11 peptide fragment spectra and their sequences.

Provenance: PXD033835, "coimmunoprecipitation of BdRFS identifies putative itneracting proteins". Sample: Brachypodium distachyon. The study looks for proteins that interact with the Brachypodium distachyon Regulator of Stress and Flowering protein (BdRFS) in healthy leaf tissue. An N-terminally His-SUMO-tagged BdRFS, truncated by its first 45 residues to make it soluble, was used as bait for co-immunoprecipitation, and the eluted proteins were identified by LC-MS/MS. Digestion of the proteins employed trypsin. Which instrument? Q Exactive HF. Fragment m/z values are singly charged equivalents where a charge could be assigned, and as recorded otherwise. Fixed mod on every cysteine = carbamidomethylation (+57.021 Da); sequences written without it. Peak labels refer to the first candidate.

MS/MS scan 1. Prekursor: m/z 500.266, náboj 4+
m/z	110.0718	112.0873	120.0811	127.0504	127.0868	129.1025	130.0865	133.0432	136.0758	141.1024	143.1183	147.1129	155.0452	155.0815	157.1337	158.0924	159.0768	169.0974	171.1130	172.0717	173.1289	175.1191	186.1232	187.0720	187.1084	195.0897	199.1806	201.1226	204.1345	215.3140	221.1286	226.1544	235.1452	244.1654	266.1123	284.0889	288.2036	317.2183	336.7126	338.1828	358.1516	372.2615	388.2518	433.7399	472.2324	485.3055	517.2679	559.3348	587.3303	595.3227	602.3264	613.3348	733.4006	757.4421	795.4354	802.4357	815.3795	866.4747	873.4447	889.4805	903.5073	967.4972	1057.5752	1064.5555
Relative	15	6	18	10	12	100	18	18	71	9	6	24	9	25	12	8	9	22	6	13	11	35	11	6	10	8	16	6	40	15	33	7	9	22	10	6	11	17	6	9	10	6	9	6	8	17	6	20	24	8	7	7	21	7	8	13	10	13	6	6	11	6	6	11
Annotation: 112.09 (R-NH3 immonium); 129.10 (y(1)-H2O); 130.09 (y(1)-NH3); 133.04 (C(cam) immonium); 147.11 (y(1)); 186.12 (y(2)-H2O); 187.11 (y(2)-NH3); 199.18 (a(2)); 204.13 (y(2)); 317.22 (y(3)); 388.25 (y(4)); 485.31 (y(5)); 595.32 (b(5)-H2O); 613.33 (b(5)); 873.44 (y(8))
Assignment: IIRDDNGNVKLDCPAIGK, 90%
Modified residues: only the fixed ones
Monoisotopic mass: 1997.0364 Da
Intensity explained: 33%
Species: Brachypodium distachyon

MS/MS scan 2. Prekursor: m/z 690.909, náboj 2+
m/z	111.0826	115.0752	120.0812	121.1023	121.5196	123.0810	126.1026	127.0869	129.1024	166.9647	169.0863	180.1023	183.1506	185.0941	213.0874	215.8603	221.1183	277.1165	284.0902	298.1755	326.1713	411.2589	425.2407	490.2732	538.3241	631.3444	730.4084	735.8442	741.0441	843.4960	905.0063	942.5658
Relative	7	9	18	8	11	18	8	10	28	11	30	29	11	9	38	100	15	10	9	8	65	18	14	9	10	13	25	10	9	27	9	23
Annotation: 129.10 (y(1)-H2O); 183.15 (a(2)); 298.18 (a(3)); 326.17 (b(3)); 425.24 (PDIV internal); 538.32 (b(5)); 631.34 (y(5)); 730.41 (y(6)); 843.50 (y(7)); 942.57 (y(8))
Assignment: LPDIVIVLDQQK, 90%
Modified residues: none
Monoisotopic mass: 1379.8024 Da
Intensity explained: 36%

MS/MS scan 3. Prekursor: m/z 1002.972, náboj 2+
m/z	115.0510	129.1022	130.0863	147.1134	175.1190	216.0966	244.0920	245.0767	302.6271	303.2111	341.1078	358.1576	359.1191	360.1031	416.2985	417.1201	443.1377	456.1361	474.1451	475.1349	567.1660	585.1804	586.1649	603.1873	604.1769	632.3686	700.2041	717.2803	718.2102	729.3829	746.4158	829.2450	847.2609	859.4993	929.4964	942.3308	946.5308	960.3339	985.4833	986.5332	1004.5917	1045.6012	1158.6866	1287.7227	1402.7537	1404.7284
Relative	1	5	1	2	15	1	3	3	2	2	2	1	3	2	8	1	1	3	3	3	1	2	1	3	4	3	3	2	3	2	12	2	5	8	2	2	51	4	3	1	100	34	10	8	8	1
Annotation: 115.05 (b(2)); 175.12 (y(1)); 216.10 (a(3)); 244.09 (b(3)); 245.08 (ED internal); 303.21 (y(2)); 341.11 (b(4)-H2O); 358.16 (DEL internal); 359.12 (b(4)); 360.10 (EDD internal); 416.30 (y(3)); 456.14 (b(5)-H2O); 474.15 (b(5)); 585.18 (b(6)-H2O); 603.19 (b(6)); 632.37 (y(5)); 700.20 (b(7)-H2O); 718.21 (b(7)); 729.38 (y(6)-NH3); 746.42 (y(6)); 829.25 (b(8)-H2O); 847.26 (b(8)); 859.50 (y(7)); 929.50 (y(8)-NH3); 942.33 (b(9)-H2O); 946.53 (y(8)); 960.33 (b(9)); 1045.60 (y(9)); 1158.69 (y(10)); 1287.72 (y(11)); 1402.75 (y(12))
Assignment: GGEDDEDELVSLNTDLKR, 99%
Modified residues: none
Monoisotopic mass: 2003.9284 Da
Intensity explained: 62%
Species: Brachypodium distachyon

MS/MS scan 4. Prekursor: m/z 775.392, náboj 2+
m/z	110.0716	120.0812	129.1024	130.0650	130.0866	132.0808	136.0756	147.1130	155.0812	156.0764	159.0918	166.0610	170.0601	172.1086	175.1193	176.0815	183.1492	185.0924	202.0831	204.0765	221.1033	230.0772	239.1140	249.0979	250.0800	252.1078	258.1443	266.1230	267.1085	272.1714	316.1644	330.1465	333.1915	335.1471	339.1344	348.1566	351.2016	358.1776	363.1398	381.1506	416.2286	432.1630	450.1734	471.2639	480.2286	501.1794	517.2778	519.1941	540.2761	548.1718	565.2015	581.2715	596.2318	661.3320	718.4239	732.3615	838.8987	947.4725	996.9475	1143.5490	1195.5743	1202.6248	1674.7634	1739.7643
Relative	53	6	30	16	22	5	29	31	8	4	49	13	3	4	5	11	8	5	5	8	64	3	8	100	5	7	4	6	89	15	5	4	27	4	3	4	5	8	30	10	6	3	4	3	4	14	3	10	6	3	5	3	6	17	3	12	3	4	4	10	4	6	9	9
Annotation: 129.10 (y(1)-H2O); 130.09 (y(1)-NH3); 147.11 (y(1)); 258.14 (y(2)-NH3); 330.15 (b(3)-H2O); 348.16 (b(3)); 358.18 (y(7)-NH3++); 540.28 (b(5)-H2O); 661.33 (y(6)); 732.36 (y(7)); 1202.62 (y(11))
Assignment: LSM[+15.9949]PIM[+15.9949]IAPSAMQK, 90%
Modified residues: oxidation on M3 and oxidation on M6
Monoisotopic mass: 1548.7714 Da
Intensity explained: 16%
Species: Brachypodium distachyon

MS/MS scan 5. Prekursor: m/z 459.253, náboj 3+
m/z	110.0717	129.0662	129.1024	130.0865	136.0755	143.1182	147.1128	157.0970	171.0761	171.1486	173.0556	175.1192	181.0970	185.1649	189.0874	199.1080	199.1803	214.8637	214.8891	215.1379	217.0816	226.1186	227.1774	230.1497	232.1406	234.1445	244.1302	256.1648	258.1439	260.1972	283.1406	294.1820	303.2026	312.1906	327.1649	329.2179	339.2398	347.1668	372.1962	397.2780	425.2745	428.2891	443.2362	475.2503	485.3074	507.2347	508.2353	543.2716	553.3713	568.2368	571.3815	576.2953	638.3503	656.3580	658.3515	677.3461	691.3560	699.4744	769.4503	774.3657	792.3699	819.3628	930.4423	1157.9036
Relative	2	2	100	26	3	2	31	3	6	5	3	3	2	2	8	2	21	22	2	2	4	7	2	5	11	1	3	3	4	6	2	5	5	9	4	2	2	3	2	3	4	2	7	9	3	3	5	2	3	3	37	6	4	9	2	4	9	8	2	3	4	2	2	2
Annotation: 129.10 (y(1)-H2O); 130.09 (y(1)-NH3); 147.11 (y(1)); 230.15 (b(2)); 256.16 (VVG internal); 303.20 (y(3)); 312.19 (b(3)-NH3); 329.22 (b(3)); 428.29 (b(4)); 475.25 (y(5)); 485.31 (b(5)); 576.30 (y(6)); 677.35 (y(7)); 774.37 (y(8)-H2O); 792.37 (y(8))
Assignment: TKVVGVDTTGDGVK, 99%
Modified residues: none
Monoisotopic mass: 1374.7355 Da
Intensity explained: 46%
Species: Brachypodium distachyon

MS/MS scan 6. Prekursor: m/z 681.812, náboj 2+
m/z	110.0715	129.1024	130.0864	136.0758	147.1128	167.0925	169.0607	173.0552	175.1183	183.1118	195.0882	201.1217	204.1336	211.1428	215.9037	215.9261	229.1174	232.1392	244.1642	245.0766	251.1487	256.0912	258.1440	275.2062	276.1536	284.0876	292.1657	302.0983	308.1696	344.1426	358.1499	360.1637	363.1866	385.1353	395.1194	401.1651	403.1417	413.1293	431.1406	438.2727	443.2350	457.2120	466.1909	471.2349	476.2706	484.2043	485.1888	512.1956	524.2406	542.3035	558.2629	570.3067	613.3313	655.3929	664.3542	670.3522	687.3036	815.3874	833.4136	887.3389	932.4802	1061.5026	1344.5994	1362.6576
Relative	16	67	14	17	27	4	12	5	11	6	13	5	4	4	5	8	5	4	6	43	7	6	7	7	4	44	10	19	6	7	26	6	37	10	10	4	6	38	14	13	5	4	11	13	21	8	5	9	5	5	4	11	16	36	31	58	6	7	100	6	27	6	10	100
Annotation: 110.07 (H immonium); 129.10 (y(1)-H2O); 130.09 (y(1)-NH3); 136.08 (Y immonium); 147.11 (y(1)); 167.09 (GH-CO internal); 169.06 (b(2)-H2O); 173.06 (GD internal); 183.11 (IS-H2O internal); 195.09 (GH internal); 201.12 (IS internal); 229.12 (EV internal); 245.08 (DE internal); 251.15 (HI internal); 258.14 (y(2)-H2O); 276.15 (y(2)); 284.09 (b(3)-H2O); 302.10 (b(3)); 308.17 (GHI internal); 344.14 (DEV internal); 358.15 (YGH internal); 363.19 (y(3)); 401.17 (GDEV internal); 413.13 (b(4)-H2O); 431.14 (b(4)); 471.23 (YGHI internal); 476.27 (y(4)); 512.20 (b(5)-H2O); 613.33 (y(5)); 670.35 (y(6)); 833.41 (y(7)); 932.48 (y(8))
Assignment: EGDEVYGHISEK, 99%
Modified residues: none
Monoisotopic mass: 1361.6099 Da
Intensity explained: 65%
Species: Brachypodium distachyon

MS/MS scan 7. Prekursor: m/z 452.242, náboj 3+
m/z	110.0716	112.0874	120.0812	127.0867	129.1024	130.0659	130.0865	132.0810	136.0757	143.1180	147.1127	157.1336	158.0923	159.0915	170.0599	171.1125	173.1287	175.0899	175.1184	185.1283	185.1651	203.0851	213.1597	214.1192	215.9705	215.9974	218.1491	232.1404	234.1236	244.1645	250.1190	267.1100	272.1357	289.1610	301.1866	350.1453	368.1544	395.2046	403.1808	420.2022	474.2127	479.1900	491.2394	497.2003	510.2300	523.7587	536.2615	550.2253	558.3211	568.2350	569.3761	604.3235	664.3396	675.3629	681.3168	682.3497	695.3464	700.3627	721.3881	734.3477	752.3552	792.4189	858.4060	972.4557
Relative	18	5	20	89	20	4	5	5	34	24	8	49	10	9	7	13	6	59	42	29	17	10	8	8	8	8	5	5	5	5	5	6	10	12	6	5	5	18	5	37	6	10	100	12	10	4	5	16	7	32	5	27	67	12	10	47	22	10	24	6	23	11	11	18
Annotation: 112.09 (R-NH3 immonium); 136.08 (Y immonium); 143.12 (a(2)); 158.09 (y(1)-NH3); 171.11 (b(2)); 175.12 (y(1)); 232.14 (y(2)); 395.20 (y(3)); 510.23 (y(4)); 536.26 (y(9)++); 695.35 (y(6)); 700.36 (b(7)-NH3); 858.41 (y(7)); 972.46 (y(8))
Assignment: VALVNYGKDYGR, 99%
Modified residues: none
Monoisotopic mass: 1353.7041 Da
Intensity explained: 20%

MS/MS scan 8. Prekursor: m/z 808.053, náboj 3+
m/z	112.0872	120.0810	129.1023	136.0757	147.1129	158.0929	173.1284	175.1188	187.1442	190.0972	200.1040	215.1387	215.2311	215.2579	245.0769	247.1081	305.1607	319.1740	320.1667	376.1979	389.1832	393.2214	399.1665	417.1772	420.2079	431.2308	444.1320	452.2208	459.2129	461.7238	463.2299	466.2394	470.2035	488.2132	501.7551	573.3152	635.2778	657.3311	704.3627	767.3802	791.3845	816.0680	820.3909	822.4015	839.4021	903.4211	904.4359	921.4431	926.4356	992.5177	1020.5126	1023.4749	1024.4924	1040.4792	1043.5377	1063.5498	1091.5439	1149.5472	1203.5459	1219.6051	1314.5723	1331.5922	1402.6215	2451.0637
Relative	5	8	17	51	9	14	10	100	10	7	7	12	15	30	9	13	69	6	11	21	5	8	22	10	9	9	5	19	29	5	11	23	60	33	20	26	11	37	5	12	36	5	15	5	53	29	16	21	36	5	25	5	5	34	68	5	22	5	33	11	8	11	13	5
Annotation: 112.09 (R-NH3 immonium); 120.08 (F immonium); 136.08 (Y immonium); 158.09 (y(1)-NH3); 175.12 (y(1)); 200.10 (AQ internal); 319.17 (y(3)); 320.17 (b(7)-H2O++); 420.21 (y(7)++); 452.22 (b(9)-H2O++); 466.24 (y(4)); 501.76 (b(10)-H2O++); 657.33 (b(7)); 820.39 (b(8)); 839.40 (y(7)); 903.42 (b(9)-H2O); 921.44 (b(9)); 926.44 (y(8)); 992.52 (a(10)); 1020.51 (b(10)); 1040.48 (y(9)); 1063.55 (a(11)); 1091.54 (b(11)); 1203.55 (y(10)); 1219.61 (b(12)); 1314.57 (y(11)-NH3); 1331.59 (y(11)); 1402.62 (y(12))
Assignment: RADAATAYTVAQYNSPFEFSGR, 99%
Modified residues: none
Monoisotopic mass: 2421.1349 Da
Intensity explained: 50%
Species: Brachypodium distachyon

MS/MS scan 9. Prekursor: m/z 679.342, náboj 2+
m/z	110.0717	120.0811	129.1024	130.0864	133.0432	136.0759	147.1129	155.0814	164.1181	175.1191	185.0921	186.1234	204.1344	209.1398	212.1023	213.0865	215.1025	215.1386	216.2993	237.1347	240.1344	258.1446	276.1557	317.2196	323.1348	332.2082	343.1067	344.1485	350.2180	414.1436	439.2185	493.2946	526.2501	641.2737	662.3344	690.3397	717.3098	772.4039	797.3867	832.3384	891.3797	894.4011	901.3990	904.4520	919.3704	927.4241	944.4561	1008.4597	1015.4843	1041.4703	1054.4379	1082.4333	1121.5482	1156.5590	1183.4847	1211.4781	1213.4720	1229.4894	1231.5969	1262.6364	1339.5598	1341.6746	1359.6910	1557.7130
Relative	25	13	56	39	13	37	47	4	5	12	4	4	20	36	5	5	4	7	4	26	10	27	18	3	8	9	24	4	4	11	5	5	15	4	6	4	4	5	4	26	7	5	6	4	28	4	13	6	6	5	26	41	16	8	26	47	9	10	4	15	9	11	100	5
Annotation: 110.07 (H immonium); 120.08 (F immonium); 129.10 (y(1)-H2O); 130.09 (y(1)-NH3); 147.11 (y(1)); 186.12 (y(2)-H2O); 204.13 (y(2)); 209.14 (a(2)); 237.13 (b(2)); 317.22 (y(3)); 332.21 (b(3)-H2O); 350.22 (b(3)); 690.34 (y(6)-NH3); 894.40 (b(8)); 1008.46 (y(9)); 1041.47 (b(9)); 1121.55 (y(10))
Assignment: HVIGEDDQFIGK, 99%
Modified residues: none
Monoisotopic mass: 1356.6674 Da
Intensity explained: 33%
Species: Brachypodium distachyon

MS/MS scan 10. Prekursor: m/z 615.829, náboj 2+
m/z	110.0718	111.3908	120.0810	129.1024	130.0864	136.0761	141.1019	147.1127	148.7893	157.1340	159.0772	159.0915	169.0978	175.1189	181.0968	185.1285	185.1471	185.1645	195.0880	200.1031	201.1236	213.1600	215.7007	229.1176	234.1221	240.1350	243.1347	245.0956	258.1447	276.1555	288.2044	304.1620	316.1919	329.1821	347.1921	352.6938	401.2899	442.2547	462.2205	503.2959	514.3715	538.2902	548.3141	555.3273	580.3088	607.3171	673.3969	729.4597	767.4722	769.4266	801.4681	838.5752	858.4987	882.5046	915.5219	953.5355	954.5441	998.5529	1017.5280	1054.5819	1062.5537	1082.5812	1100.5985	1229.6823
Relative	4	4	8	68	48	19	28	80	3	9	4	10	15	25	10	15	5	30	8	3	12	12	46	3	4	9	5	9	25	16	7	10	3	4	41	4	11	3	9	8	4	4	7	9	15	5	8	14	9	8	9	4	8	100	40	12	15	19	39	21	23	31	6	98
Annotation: 141.10 (a(2)); 169.10 (b(2)); 175.12 (y(1)); 288.20 (y(2)); 401.29 (y(3)); 514.37 (y(4)); 548.31 (y(10)-CH4SO++); 580.31 (y(10)++); 607.32 (prec-NH3++); 729.46 (y(6)); 858.50 (y(7)); 915.52 (y(8)); 1062.55 (y(9))
Assignment: APM[+15.9949]GENTILLR, 99%
Modified residues: oxidation on M3
Monoisotopic mass: 1229.6438 Da
Intensity explained: 18%
Species: Brachypodium distachyon

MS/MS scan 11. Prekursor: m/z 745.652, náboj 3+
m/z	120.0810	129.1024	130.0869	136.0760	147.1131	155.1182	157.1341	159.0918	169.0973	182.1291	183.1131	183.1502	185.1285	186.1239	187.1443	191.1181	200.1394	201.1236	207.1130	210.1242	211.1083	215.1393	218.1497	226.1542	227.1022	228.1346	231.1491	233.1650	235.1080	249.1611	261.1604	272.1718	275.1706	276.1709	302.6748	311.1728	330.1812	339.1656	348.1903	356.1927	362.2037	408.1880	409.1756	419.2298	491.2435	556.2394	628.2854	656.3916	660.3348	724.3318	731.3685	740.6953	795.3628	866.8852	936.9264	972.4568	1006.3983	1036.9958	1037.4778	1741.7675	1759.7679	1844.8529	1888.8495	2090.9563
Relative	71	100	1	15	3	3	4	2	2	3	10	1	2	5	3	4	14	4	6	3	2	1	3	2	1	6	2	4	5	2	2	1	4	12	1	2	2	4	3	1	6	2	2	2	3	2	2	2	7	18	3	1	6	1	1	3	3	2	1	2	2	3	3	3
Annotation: 120.08 (F immonium); 129.10 (y(1)-H2O); 130.09 (y(1)-NH3); 136.08 (Y immonium); 147.11 (y(1)); 348.19 (YIA internal); 409.18 (y(3)); 556.24 (y(4)); 660.33 (y(6)-CH4SO); 724.33 (y(6)); 731.37 (y(7)-CH4SO); 795.36 (y(7))
Assignment: YDFDNTM[+15.9949]GGFYIAPAFM[+15.9949]DK, 90%
Modified residues: oxidation on M7 and oxidation on M17
Monoisotopic mass: 2233.9336 Da
Intensity explained: 59%
Species: Brachypodium distachyon